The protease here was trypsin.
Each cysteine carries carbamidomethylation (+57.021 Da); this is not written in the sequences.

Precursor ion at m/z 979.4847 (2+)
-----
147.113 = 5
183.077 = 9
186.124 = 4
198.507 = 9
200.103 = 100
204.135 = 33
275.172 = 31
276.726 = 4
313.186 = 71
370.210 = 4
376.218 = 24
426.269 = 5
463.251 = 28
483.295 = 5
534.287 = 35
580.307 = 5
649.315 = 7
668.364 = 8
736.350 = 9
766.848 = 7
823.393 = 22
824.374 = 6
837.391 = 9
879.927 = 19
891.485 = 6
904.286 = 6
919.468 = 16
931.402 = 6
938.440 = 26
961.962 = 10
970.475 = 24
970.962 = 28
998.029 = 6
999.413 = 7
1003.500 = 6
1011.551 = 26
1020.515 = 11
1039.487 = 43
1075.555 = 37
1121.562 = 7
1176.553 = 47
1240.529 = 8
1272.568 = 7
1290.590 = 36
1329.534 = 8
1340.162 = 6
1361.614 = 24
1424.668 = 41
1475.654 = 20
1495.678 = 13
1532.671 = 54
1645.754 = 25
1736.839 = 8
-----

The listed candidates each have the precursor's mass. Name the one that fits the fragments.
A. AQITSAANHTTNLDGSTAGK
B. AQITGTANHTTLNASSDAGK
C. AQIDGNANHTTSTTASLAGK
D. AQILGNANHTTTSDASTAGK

Pick D, AQILGNANHTTTSDASTAGK. Matched b and y ions: 10 for A, 8 for B, 8 for C and 29 for D.

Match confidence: very high
Peak identities:
  147.11 y1 +K
  204.14 y2 +G
  275.17 y3 +A
  376.22 y4 +T
  463.25 y5 +S
  534.29 y6 +A
  649.32 y7 +D
  736.35 y8 +S
  837.39 y9 +T
  938.44 y10 +T
  1039.49 y11 +T
  1176.55 y12 +H
  1290.59 y13 +N
  1361.61 y14 +A
  1475.65 y15 +N
  1532.67 y16 +G
  766.85 y16++
  1645.75 y17 +L
  823.39 y17++
  879.93 y18++ +I
  200.10 b2 +AQ
  313.19 b3 +I
  426.27 b4 +L
  483.30 b5 +G
  668.36 b7 +NA
  919.47 b9 +NH
  1020.52 b10 +T
  1121.56 b11 +T
  1424.67 b14 +TSD
  186.12 y2-H2O
  1272.57 y13-H2O
  183.08 b2-NH3
  580.31 b6-NH3
  1003.50 b10-NH3
  1736.84 b18-H2O
  970.48 precursor-H2O++
  970.96 precursor-NH3++